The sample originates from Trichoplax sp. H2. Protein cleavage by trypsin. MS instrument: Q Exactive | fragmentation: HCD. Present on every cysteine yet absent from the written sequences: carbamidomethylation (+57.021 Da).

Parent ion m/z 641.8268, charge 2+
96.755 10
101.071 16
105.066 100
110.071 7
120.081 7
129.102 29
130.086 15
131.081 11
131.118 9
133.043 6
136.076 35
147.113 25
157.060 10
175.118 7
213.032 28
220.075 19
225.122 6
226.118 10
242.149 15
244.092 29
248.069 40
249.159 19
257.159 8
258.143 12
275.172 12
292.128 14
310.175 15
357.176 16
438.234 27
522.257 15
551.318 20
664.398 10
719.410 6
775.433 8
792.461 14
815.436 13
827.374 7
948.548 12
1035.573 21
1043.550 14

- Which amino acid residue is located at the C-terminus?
  K (lysine).

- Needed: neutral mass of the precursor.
  Neutral mass = 2 × (m/z − 1.00728) = 1281.639 Da.

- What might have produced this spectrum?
  SCSGVQLLYQK
Certainty: 0.99

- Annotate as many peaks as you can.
  147.113 y1+ +K, 275.172 y2+ +Q, 438.234 y3+ +Y, 551.318 y4+ +L, 664.398 y5+ +L, 792.461 y6+ +Q, 948.548 y8+ +GV, 1035.573 y9+ +S, 248.069 b2+ +SC, 129.102 y1-H2O+, 130.086 y1-NH3+, 257.159 y2-H2O+, 258.143 y2-NH3+, 775.433 y6-NH3+, 220.075 a2+, 101.071 immonium Q, 133.043 immonium C(cam), 136.076 immonium Y

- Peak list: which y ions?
  y1, y2, y3, y4, y5, y6, y8 and y9.

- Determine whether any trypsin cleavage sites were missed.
  No site was missed.

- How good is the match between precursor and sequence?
  Theory gives m/z 641.8266; the error is then +0.3 ppm.